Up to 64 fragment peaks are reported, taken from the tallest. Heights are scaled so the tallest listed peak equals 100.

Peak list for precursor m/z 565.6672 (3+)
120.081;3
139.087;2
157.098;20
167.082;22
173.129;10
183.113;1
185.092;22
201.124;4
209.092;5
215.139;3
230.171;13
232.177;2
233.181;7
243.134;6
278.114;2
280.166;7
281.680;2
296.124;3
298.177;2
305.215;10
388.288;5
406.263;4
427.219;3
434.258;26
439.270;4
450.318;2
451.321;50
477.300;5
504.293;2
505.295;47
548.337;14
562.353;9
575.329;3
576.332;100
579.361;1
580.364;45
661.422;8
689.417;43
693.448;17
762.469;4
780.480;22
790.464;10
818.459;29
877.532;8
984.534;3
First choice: (+304.21)-EAALEPSLEK(+304.21)
Confidence in the match: confident
Molecular formula: C63[13C]14H129N13[15N]4O24; Intensity explained: 92%; Backbone bonds with an ion: 9 of 9; Protein: Growth hormone-inducible transmembrane protein (Ghitm, Q5XIA8); Residues: 65-74; Order not shown by the fragments: none
Annotated peaks: y1 +K(+304.21) = 451.321, y2 +E = 580.364, y3 +L = 693.448, y4 +S = 780.480, y5 +P = 877.532, y5++ = 439.270, b1 +(+304.21)-E = 434.258, b2 +A = 505.295, b3 +A = 576.332, b4 +L = 689.417, b5 +E = 818.459, y2-H2O = 562.353, y2-H2O++ = 281.680, y4-H2O = 762.469, b7-H2O = 984.534, a1 = 406.263, a2 = 477.300, a3 = 548.337, a4 = 661.422, a5 = 790.464, internal PS-CO = 157.098, internal PS-H2O = 167.082, internal SL-CO = 173.129, internal SL-H2O = 183.113, internal PS = 185.092, internal SL = 201.124, internal LE-CO = 215.139, internal LE = 243.134, internal PSL-H2O = 280.166, internal PSL = 298.177, internal LEPS = 427.219, tag ion = 305.215

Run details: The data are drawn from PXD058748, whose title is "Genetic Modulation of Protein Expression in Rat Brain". The sample originates from Rattus norvegicus. Recorded for this sample: material: whole brain. Proteins were subjected to digestion with trypsin. Fragmentation was carried out by HCD, with Orbitrap Fusion as the instrument.